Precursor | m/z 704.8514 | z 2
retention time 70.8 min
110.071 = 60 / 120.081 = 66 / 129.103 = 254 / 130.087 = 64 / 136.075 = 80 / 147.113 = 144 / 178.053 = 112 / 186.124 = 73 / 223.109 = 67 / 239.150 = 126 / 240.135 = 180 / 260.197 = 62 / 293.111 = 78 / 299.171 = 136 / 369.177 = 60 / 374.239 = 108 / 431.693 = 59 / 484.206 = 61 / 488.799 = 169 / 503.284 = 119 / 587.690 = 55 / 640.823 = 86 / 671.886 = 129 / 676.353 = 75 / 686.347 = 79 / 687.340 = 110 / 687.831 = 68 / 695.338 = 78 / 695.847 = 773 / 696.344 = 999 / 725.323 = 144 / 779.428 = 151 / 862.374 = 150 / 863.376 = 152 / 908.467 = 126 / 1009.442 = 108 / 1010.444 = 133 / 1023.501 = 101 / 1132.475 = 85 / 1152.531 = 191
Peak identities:
* 147.11 = y1
* 260.20 = y2
* 374.24 = y3
* 503.28 = y4
* 779.43 = y6
* 908.47 = y7
* 1023.50 = y8
* 1152.53 = y9
* 640.82 = y10++
* 129.10 = y1-H2O
* 130.09 = y1-NH3
* 239.15 = b2-H2O
* 240.14 = b2-NH3
* 369.18 = b3-NH3
* 484.21 = b4-NH3
* 1132.48 = b9-NH3
* 695.85 = parent-H2O++
* 696.34 = parent-NH3++
* 293.11 = internal EY
* 136.08 = Y immonium
First choice: QKEDEYIENLK
Confidence in the match: 99%
Close rivals: n/a
Modifications: none
Molecular formula: C61H97N15O23
Calculated mass: 1407.6882 Da
Backbone bonds with an ion: 9 of 10
From protein: ATP-dependent RNA helicase HCA4 (HCA4, P20448)
Location: 17-27
Species: Saccharomyces cerevisiae
Observed mass: 1407.688 Da

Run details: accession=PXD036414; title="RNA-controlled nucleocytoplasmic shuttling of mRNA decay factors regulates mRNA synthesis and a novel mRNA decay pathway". Species sampled: Saccharomyces cerevisiae. Experimental condition: treatment: anti-FLAG pull-down (bait Xrn1-FLAG); extract: SDS-PAGE in-gel tryptic digest. Digested with trypsin. Instrument: Q Exactive, HCD.